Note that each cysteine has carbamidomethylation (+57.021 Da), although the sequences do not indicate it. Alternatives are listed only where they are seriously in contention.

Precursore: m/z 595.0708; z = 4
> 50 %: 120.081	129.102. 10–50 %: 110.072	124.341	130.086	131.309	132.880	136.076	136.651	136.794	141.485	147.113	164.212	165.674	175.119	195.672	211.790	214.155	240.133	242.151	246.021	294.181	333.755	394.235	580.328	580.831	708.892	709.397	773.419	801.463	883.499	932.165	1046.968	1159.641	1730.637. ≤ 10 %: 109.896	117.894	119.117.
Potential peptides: not identified
Neutral mass: 2376.254 Da

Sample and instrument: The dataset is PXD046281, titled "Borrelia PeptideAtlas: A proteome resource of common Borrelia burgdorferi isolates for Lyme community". The material is from Borreliella burgdorferi. Recorded for this sample: run type: fraction series; strain: B31-5A4; extract: total proteome, high pH reversed-phase fractionation; fraction: fraction 8.